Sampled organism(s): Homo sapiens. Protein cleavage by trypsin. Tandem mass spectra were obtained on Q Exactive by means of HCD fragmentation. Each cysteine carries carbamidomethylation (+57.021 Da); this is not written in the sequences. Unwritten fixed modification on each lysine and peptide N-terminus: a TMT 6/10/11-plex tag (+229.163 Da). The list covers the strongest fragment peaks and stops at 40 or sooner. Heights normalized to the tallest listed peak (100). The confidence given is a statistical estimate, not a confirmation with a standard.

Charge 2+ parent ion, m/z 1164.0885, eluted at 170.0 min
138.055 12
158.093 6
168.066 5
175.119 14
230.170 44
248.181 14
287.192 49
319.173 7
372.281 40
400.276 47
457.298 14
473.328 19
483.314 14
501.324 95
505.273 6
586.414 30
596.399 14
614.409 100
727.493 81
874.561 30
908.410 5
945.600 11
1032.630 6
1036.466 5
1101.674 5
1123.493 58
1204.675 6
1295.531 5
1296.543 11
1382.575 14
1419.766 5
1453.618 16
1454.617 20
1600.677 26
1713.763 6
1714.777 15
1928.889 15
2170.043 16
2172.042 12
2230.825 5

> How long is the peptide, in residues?
It contains 21 residues.

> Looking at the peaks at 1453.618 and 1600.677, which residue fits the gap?
The gap amounts to 147.059; the matching residue is phenylalanine (F) at residue mass 147.068.

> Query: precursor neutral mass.
Using (m/z − 1.00728) × 2, the mass is 2326.162 Da.

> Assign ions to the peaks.
y1 +R (175.12), y3 +SG (319.17), y5 +SV (505.27), y8 +GCW (908.41), y10 +GA (1036.47), y11 +S (1123.49), y14 +SGD (1382.58), y15 +A (1453.62), y16 +F (1600.68), y17 +L (1713.76), b1 +G (287.19), b2 +L (400.28), b3 +T (501.32), b4 +L (614.41), b5 +L (727.49), b6 +F (874.56), b7 +A (945.60), b8 +S (1032.63), b10 +GD (1204.68), b13 +SGA (1419.77), y1-NH3 (158.09), b3-H2O (483.31), b4-H2O (596.40), a2 (372.28), a3 (473.33), a4 (586.41), cleaved tag (230.17), y15 13C (1454.62)

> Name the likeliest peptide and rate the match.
{"GLTLLFASGDSGAGCWSVSGR": "99%"}

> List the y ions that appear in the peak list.
y1, y3, y5, y8, y10, y11, y14, y15, y16 and y17.

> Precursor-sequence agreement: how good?
From the calculated m/z, 1164.0862, an error of +2.0 ppm follows.

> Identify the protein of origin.
Tripeptidyl-peptidase 1 (TPP1, O14773), residues 351 to 371.

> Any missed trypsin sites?
None.